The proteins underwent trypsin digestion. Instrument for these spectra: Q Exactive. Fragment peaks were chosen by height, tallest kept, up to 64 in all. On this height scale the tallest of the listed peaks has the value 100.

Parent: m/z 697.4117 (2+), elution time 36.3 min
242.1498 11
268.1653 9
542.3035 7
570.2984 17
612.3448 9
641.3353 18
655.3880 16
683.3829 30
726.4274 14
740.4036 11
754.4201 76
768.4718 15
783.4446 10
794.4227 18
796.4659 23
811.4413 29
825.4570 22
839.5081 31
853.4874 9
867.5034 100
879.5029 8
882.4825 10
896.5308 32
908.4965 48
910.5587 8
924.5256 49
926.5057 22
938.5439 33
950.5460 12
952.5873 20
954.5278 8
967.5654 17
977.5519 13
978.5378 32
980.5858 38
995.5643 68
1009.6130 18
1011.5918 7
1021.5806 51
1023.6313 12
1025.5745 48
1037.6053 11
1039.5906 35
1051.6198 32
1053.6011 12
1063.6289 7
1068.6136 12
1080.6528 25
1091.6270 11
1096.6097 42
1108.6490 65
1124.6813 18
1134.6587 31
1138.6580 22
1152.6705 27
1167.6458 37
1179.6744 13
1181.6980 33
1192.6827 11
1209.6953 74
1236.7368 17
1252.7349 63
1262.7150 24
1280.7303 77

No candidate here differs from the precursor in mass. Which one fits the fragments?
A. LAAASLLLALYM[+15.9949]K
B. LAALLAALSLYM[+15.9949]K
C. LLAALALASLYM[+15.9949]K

A, sequence LAAASLLLALYM[+15.9949]K.

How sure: almost certain
Marked peaks: {"570.2984": "y4", "641.3353": "y5", "754.4201": "y6", "867.5034": "y7", "980.5858": "y8", "1138.6580": "y10", "1209.6953": "y11", "1262.7150": "y12-H2O", "1280.7303": "y12"}